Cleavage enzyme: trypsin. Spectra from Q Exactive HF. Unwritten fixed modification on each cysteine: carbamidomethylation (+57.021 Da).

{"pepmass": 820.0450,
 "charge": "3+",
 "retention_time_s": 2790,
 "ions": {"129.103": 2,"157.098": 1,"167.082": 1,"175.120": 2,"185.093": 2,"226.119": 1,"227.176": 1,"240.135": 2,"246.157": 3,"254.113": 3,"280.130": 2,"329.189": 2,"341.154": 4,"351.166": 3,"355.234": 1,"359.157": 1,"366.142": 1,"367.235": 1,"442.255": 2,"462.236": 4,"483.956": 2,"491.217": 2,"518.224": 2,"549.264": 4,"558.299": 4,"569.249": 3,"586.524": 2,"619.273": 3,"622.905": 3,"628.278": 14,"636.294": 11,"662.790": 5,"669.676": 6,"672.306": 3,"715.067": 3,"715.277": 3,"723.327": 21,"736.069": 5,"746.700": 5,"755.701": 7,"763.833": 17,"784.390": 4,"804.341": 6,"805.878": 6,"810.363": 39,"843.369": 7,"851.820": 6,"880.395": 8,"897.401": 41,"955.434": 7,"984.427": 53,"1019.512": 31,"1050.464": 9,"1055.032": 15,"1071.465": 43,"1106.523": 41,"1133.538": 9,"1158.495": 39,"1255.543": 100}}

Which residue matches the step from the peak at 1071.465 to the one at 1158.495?
The residue mass of serine (S) is 87.032, which matches the gap of 87.030.

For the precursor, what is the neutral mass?
By the relation M = (m/z − 1.00728) × 3, M is 2457.113 Da.

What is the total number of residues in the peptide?
Its length is 26 residues.

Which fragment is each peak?
157.10: int. SP-CO; 167.08: int. SP-H2O; 175.12: y1; 185.09: int. SP; 227.18: b2; 355.23: b3; 359.16: int. SSPS; 462.24: y4; 549.26: y5; 619.27: y6-NH3; 628.28: y13 2+; 636.29: y6; 662.79: y14-H2O 2+; 723.33: y7; 763.83: y16 2+; 810.36: y8; 897.40: y9; 984.43: y10; 1071.47: y11; 1158.50: y12; 1255.54: y13

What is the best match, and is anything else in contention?
LLQSASSASSPSSPSSSSSSSSGTER
How sure: near certain, 99%
Competing matches: none found